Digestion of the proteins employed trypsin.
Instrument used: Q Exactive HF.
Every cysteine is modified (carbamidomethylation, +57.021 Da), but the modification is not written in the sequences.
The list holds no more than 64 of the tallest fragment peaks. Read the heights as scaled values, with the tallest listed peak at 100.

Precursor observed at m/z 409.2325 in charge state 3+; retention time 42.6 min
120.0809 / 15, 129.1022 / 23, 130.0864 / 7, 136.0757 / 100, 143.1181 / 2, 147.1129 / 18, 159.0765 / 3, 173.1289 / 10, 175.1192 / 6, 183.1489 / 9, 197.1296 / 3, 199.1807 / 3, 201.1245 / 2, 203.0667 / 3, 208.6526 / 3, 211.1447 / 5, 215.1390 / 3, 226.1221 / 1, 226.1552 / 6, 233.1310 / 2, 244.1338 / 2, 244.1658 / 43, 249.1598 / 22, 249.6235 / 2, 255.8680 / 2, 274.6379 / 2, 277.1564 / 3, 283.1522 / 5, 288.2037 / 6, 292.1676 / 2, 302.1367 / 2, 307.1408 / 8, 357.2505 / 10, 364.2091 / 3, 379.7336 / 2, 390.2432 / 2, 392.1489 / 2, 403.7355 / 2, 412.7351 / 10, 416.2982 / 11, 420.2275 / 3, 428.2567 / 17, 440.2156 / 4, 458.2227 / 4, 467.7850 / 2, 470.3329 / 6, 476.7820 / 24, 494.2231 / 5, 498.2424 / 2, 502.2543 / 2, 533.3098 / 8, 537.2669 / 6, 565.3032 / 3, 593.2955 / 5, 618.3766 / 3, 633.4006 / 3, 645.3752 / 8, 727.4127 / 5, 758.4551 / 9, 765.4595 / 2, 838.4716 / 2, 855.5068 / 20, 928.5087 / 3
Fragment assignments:
y1 +K	147.1129
y2 +P	244.1658
y3 +L	357.2505
y4 +L	470.3329
y5 +Y	633.4006
b2 +YK	292.1676
b4 +SD	494.2231
b5 +V	593.2955
y1-H2O	129.1022
y1-NH3	130.0864
y2-H2O	226.1552
a5	565.3032
internal SDV	302.1367
imm. Y	136.0757
First choice: YKSDVYLLPK 0.99
Calculated mass: 1224.6754 Da
Mass error: +0.2 ppm
Explained intensity: 46%
Residues whose order the peaks leave open: Y1-K2, S3-D4